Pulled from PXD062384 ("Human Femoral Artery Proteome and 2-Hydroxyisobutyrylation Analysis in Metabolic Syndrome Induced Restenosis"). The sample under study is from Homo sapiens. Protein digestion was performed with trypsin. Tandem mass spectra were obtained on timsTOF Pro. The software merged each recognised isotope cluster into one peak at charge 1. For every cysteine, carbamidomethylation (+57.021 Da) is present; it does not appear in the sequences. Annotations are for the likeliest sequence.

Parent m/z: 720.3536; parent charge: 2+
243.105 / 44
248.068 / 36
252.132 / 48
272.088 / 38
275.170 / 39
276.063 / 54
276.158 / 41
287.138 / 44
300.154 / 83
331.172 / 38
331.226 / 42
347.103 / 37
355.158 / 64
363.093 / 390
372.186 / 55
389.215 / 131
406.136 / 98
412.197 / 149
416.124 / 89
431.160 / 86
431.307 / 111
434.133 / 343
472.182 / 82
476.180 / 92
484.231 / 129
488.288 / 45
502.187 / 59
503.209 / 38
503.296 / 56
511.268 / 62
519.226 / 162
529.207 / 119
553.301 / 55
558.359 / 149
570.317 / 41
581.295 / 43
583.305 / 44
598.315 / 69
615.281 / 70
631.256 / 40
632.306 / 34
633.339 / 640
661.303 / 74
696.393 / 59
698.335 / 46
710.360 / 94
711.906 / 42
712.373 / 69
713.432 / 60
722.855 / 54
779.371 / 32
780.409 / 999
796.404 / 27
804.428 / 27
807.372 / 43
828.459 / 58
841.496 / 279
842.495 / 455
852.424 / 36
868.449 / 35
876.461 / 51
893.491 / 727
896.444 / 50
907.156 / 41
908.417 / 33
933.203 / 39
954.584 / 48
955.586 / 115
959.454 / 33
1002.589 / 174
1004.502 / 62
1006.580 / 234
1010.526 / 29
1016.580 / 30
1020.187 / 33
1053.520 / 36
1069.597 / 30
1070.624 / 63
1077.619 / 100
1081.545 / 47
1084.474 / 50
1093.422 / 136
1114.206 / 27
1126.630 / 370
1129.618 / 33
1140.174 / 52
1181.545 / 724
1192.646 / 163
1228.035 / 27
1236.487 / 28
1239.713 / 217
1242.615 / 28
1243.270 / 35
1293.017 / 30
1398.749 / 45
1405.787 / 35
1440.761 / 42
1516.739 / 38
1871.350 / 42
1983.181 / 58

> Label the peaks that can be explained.
275.170: y2 +QK
389.215: y3 +N
633.339: y5 +ML
780.409: y6 +F
893.491: y7 +L
1006.580: y8 +L
1077.619: y9 +A
1192.646: y10 +D
248.068: b2 +SC
363.093: b3 +D
434.133: b4 +A
807.372: b7 +LLF
372.186: y3-NH3
876.461: y7-NH3
416.124: b4-H2O
529.207: b5-H2O
406.136: a4
779.371: a7
300.154: int. DAL
347.103: int. CDA

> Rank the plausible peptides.
SCDALLFMLNQK (near certain)